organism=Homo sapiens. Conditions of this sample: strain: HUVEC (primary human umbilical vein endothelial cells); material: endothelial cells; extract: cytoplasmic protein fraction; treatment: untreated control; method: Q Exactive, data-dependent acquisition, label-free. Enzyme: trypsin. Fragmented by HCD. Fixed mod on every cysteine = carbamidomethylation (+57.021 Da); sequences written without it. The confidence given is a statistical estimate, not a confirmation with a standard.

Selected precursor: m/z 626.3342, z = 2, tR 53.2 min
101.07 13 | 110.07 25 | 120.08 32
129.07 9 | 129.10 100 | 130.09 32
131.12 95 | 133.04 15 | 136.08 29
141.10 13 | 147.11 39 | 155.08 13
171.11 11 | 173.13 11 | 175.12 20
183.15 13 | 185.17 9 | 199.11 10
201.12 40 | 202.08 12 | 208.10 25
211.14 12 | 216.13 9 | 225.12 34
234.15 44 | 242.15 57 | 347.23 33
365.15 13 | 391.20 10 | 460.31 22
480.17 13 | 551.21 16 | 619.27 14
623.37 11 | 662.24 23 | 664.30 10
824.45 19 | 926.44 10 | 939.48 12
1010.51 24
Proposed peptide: LQADSNYLLSK
Reliability: very strong, 99%
Close rivals: none found
Modifications: none | Calculated monoisotopic mass: 1250.6507 Da | Share of listed intensity explained: 54% | Cleavages seen: 8 of 10 | Precursor neutral mass: 1250.654 Da | Order taken from the database: L1-Q2, S5-N6
Peak labels: 101.07 Q immonium, 129.10 y1-H2O, 130.09 y1-NH3, 136.08 Y immonium, 147.11 y1, 216.13 y2-H2O, 225.12 b2-NH3, 234.15 y2, 242.15 b2, 347.23 y3, 365.15 SNY internal, 391.20 NYL internal, 460.31 y4, 480.17 DSNY internal, 623.37 y5, 824.45 y7, 939.48 y8, 1010.51 y9